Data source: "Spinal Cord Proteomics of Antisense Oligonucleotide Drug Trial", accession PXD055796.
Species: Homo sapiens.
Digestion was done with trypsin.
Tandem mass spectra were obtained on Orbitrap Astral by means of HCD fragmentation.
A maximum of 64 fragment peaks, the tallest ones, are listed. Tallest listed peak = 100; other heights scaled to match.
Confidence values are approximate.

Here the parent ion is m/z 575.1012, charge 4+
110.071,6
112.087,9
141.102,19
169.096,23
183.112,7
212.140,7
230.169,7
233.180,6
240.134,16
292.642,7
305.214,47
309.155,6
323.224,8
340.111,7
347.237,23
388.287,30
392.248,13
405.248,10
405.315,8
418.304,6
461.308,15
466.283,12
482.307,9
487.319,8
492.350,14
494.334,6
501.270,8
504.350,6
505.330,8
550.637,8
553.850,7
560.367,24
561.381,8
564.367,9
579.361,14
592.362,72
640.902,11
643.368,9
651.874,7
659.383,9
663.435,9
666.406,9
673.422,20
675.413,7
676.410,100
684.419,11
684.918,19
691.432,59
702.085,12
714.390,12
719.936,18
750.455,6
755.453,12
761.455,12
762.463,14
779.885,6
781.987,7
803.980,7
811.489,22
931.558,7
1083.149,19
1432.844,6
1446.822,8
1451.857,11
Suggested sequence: [+304.2071]-SLSVPAASTAK[+304.2071]PPPLPR, secure, 99%
PTMs: a TMTpro tag on the N-terminus and a TMTpro tag on K11; Precursor mass error: -0.3 ppm; Matched intensity: 57%; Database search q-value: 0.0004; Source protein: Tuberin (TSC2, P49815); Position in protein: 1252-1268; Taxon: Homo sapiens; Measured neutral mass: 2296.376 Da; Residues whose order the peaks leave open: T9-K11, P14-R17
Identified fragments:
- 676.410: y6
- 592.362: b3
- 691.432: b4
- 305.214: cleaved tag
- 169.096: internal PA
- 811.489: b11++
- 673.422: b4-H2O
- 141.102: internal PA-CO
- 719.936: y11++
- 240.134: internal PAA
- 579.361: y5
- 392.248: b1
- 755.453: y12++
- 640.902: y9++
- 684.419: y10++
- 405.248: internal PPPL
- 112.087: imm R-NH3
- 659.383: y6-NH3
- 564.367: a3
- 663.435: a4
- 482.307: y4
- 505.330: b2
- 487.319: b2-H2O
- 803.980: y13++
- 675.413: y10-H2O++